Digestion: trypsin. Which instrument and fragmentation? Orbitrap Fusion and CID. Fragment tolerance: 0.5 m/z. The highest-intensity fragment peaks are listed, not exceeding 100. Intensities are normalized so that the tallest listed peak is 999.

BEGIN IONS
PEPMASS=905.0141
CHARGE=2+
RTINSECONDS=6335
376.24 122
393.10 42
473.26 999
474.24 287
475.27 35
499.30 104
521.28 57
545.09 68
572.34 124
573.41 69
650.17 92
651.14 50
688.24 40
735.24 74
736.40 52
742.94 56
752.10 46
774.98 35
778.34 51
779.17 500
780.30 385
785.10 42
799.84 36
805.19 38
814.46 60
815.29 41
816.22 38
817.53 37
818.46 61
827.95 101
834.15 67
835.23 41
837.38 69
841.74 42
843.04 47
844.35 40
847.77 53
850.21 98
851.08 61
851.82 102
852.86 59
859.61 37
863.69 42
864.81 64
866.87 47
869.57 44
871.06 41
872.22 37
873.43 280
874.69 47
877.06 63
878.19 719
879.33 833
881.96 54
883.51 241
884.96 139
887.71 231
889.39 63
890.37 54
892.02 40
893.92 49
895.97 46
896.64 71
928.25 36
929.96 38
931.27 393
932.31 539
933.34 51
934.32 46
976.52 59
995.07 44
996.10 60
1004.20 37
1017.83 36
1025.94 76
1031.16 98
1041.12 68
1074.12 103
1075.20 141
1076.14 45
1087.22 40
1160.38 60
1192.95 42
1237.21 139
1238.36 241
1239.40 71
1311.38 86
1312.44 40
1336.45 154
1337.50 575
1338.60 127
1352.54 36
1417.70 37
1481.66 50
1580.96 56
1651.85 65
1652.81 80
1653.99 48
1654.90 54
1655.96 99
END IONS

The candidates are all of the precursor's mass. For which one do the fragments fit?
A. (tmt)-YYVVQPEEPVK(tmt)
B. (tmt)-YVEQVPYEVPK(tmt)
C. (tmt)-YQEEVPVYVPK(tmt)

C, peptide (tmt)-YQEEVPVYVPK(tmt).

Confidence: 99%
Labelled peaks:
376.24  y1+
393.10  b1+
473.26  y2+
474.24  y2+ M+1
572.34  y3+
650.17  b3+
651.14  b3+ M+1
735.24  y4+
779.17  b4+
850.21  a5+
878.19  b5+
931.27  y6+
1074.12  b7+
1237.21  b8+
1336.45  b9+